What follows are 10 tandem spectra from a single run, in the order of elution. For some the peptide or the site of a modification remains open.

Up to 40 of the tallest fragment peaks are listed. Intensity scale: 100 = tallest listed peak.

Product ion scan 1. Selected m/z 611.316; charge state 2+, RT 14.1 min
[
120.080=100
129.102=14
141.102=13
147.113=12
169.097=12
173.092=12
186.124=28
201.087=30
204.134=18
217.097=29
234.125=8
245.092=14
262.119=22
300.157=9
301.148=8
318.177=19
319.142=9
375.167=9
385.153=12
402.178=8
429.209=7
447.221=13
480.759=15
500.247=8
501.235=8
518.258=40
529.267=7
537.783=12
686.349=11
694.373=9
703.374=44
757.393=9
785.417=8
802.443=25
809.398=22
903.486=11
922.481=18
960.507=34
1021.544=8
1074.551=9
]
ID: FNGTVK(+57.02)AENGK, 0.90
Mods: carbamidomethylation on K6
Molecular formula: C52H84N16O18
Monoisotopic mass: 1220.6150 Da
Matched intensity: 77%
Neutral mass: 1220.617 Da
Explained peaks: F immonium (120.08), y1-18 (129.10), y1 (147.11), internal AE-28 (173.09), y2-18 (186.12), internal AE (201.09), y2 (204.13), a2 (234.13), b2-17 (245.09), b2 (262.12), y3-17 (301.15), y3 (318.18), b3 (319.14), b4-18 (402.18), y4-18 (429.21), y4 (447.22), y9^2+ (480.76), y5-18 (500.25), y5-17 (501.24), y5 (518.26), y10^2+ (537.78), y6 (703.37), b7-18 (757.39), y7-17 (785.42), y7 (802.44), y8 (903.49), y9 (960.51), y10 (1074.55)

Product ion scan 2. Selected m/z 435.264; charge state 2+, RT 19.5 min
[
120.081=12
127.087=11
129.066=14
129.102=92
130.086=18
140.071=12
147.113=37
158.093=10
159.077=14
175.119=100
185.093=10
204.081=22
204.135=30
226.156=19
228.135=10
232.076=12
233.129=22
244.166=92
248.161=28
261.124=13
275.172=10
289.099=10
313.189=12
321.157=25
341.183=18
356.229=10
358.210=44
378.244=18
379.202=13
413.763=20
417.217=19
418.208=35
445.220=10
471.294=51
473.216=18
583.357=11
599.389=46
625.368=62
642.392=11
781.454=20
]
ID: AGVK(+43.01)INPK, 0.85; else (+43.01)-AGVKINPK, 0.05
The doubt is over which residue is modified.
Mods: carbamylation on K4
Molecular formula: C38H68N12O11
Monoisotopic mass: 868.5131 Da
Matched intensity: 48%
Source protein: Glutamate dehydrogenase 1, mitochondrial (Glud1, P26443)
Taxon: Mus musculus
Neutral mass: 868.513 Da
Explained peaks under the best match: b2 (129.07), y1-18 (129.10), y1-17 (130.09), y1 (147.11), y2-18 (226.16), b3 (228.14), y2 (244.17), y5-17^2+ (313.19), y3-17 (341.18), y3 (358.21), y4 (471.29), y5-17 (625.37), y5 (642.39), y7-17 (781.45)

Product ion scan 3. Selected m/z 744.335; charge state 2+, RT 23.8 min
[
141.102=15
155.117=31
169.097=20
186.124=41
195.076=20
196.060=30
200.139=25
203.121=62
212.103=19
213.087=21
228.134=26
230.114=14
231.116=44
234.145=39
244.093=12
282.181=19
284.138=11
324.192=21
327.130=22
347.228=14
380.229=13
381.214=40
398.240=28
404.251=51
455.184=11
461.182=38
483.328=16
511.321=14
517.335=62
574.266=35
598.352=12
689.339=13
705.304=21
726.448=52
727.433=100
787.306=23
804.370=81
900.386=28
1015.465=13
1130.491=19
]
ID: VMIK(+57.02)C(+57.02)DPNDQNP, 0.70; else other, 0.30
Neutral mass: 1486.655 Da
Explained peaks: a2 (203.12), y2-18 (212.10), y2-17 (213.09), y2 (230.11), b2 (231.12), internal DPN (327.13), y4-18 (455.18), internal K(+57.02)C(+57.02)D (461.18), internal IK(+57.02)C(+57.02)D (574.27), b5 (689.34), b6 (804.37), b8 (1015.47), b9 (1130.49)

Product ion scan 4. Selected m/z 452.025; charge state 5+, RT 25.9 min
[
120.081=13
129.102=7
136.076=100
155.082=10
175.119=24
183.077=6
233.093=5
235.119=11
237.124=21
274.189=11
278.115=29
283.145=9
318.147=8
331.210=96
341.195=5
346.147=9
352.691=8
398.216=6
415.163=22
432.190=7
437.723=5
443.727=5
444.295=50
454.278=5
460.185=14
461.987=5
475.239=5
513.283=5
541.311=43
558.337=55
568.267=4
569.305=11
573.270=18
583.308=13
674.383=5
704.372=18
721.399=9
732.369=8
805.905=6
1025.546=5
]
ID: TYFPHFDVSHGSAQVK(+57.02)GHGK, 0.35; else other, 0.65
Neutral mass: 2255.089 Da
Explained peaks: F immonium (120.08), y1-18 (129.10), Y immonium (136.08), a2 (237.12), y3 (341.20), y4 (398.22), y10^2+ (513.28), y14^2+ (732.37), y15^2+ (805.91), y10 (1025.55)

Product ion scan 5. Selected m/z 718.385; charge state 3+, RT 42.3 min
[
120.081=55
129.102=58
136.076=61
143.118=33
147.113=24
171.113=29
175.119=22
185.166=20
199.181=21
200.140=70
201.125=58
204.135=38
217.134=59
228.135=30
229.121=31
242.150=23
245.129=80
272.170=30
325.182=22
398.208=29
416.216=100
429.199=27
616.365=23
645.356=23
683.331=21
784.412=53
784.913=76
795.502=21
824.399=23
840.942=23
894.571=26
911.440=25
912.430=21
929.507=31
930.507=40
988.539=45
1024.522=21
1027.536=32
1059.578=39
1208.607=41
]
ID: AVATLQGEGLSVTGIVC(+57.02)H(+57.02)VGK, 0.35; else other, 0.65
Neutral mass: 2152.133 Da
Explained peaks: y1-18 (129.10), a2 (143.12), y1 (147.11), b2 (171.11), y2 (204.14), b3 (242.15), b11 (1027.54)

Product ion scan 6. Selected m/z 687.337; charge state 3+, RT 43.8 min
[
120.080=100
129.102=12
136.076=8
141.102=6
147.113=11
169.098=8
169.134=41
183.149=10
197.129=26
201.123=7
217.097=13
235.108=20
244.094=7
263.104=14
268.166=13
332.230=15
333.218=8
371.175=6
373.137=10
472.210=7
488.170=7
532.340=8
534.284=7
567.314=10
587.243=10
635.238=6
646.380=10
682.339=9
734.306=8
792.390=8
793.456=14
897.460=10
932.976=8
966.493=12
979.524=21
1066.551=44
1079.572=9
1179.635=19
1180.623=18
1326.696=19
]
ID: FDGGEEVFLSGEFNSLK(+57.02)K, 0.90
Mods: carbamidomethylation on K17
Molecular formula: C93H138N22O31
Monoisotopic mass: 2058.9898 Da
Matched intensity: 59%
Source protein: 2,4-dienoyl-CoA reductase [(3E)-enoyl-CoA-producing], mitochondrial (Decr1, Q9CQ62)
Taxon: Mus musculus
Neutral mass: 2058.989 Da
Explained peaks: F immonium (120.08), y1-18 (129.10), y1 (147.11), internal LS (201.12), a2 (235.11), internal GGE (244.09), b2 (263.10), y2 (332.23), internal GGEE (373.14), b5-18 (488.17), y4 (532.34), b6 (635.24), y5 (646.38), b7 (734.31), y6 (793.46), y8 (979.52), y9 (1066.55), y10 (1179.64), y11 (1326.70)

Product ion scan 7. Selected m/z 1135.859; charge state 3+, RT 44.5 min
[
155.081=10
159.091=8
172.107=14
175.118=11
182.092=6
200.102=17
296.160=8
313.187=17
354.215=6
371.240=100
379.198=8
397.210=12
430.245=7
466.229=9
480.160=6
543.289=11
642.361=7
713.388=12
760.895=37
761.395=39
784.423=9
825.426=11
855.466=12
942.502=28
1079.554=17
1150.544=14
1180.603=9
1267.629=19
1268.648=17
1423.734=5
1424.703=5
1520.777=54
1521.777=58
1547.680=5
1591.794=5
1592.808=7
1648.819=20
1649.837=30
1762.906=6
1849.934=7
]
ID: QALTSC(+57.02)GFDC(+57.02)WETSIGAPGVSTHSAAAVGDPVR isolated at M+1, 0.99
Mods: carbamidomethylation on C6 and carbamidomethylation on C10
Molecular formula: C144H222N42O50S2
Monoisotopic mass: 3403.5561 Da
Matched intensity: 86%
Source protein: Mevalonate kinase (Mvk, Q9R008)
Taxon: Mus musculus
Neutral mass: 3404.555 Da (M+1 peak)
Explained peaks: internal PG (155.08), W immonium (159.09), a2 (172.11), y1 (175.12), b2-18 (182.09), b2 (200.10), b3-17 (296.16), b3 (313.19), y3-17 (354.22), y3 (371.24), b4-17 (397.21), y5 (543.29), y6 (642.36), y7 (713.39), y16^2+ (760.90), y16^2+ 13C (761.40), y8 (784.42), y9 (855.47), y10 (942.50), y11 (1079.55), y12 (1180.60), y13 (1267.63), y15 (1423.73), y16 (1520.78), y16 13C (1521.78), y17 (1591.79), y17 13C (1592.81), y18 (1648.82), y18 13C (1649.84)

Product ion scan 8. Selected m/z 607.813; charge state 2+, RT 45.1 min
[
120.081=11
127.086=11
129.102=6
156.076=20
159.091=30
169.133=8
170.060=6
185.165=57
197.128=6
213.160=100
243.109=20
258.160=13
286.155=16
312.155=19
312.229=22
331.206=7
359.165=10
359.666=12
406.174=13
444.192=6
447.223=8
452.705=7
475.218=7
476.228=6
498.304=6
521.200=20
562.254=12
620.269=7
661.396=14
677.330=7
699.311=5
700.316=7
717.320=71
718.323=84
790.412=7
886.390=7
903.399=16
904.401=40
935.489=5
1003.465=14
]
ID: VLVWPVDYSH, 0.99
Mods: none
Molecular formula: C59H83N13O15
Monoisotopic mass: 1213.6132 Da
Matched intensity: 64%
Source protein: UDP-glucuronosyltransferase (Ugt2b36, Q3UEP4)
Taxon: Mus musculus
Neutral mass: 1213.611 Da
Cleavage: one end was not made by the enzyme
Explained peaks: y1 (156.08), W immonium (159.09), internal PV-28 (169.13), a2 (185.17), internal PV (197.13), b2 (213.16), y2 (243.11), internal VW-28 (258.16), internal VW (286.16), internal PVD (312.16), b3 (312.23), y6^2+ (359.17), y3 (406.17), internal PVDY (475.22), b4 (498.30), y4 (521.20), internal PVDYS (562.25), y5 (620.27), y6-18 (699.31), y6 (717.32), y7 (903.40)

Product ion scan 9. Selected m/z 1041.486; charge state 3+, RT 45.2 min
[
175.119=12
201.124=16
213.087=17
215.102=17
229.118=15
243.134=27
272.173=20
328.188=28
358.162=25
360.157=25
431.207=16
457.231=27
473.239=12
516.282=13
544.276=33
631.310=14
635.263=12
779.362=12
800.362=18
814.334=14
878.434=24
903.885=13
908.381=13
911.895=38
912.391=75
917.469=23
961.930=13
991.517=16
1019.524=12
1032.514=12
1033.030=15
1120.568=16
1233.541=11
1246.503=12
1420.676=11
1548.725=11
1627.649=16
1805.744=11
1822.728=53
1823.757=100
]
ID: VDLEISPDFLAVPVGGHEN(+0.98)SHC(+57.02)IC(+57.02)GNER, 0.35; else other, 0.65
Neutral mass: 3121.436 Da
Explained peaks: y1 (175.12), internal IS (201.12), internal PD (213.09), b2 (215.10), internal DL (229.12), internal LE (243.13), b3 (328.19), internal DLE (358.16), internal PDF (360.16), b4 (457.23), y5 (635.26), y14^2+ (814.33), y16-17^2+ (903.89), y7 (908.38), y16^2+ (912.39), y17^2+ (961.93), y22^2+ (1233.54), y14 (1627.65), y16-18 (1805.74), y16 (1823.76)

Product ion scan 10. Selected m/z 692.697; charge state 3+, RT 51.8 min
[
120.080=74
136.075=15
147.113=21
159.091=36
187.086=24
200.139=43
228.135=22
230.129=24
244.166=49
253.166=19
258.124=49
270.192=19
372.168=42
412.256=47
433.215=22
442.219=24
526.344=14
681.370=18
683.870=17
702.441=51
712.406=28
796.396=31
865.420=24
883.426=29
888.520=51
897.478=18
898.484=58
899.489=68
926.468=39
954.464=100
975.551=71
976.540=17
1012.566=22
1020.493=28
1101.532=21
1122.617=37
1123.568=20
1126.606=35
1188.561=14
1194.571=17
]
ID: IRPEGQDSAFSWTDLLIK, 0.99
Mods: none
Molecular formula: C94H146N24O29
Monoisotopic mass: 2075.0688 Da
Matched intensity: 52%
Source protein: Methionine--tRNA ligase, cytoplasmic (Mars1, Q68FL6)
Taxon: Mus musculus
Neutral mass: 2075.069 Da
Cleavage: one end was not made by the enzyme
Explained peaks: F immonium (120.08), y1 (147.11), W immonium (159.09), b2-17 (253.17), b2 (270.19), b8-18^2+ (433.22), b8^2+ (442.22), b6 (681.37), y6 (702.44), b7 (796.40), b8-18 (865.42), b8 (883.43), y7 (888.52), a9 (926.47), b9 (954.46), y8 (975.55), b10 (1101.53), y9 (1122.62), b11 (1188.56)

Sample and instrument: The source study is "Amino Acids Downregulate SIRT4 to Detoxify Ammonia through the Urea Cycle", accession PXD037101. Derived from Mus musculus. Sample conditions: material: liver; extract: carbamyl-lysine peptide immunoenrichment. Peptides were generated by digestion with trypsin. These are HCD spectra acquired on Orbitrap Fusion Lumos.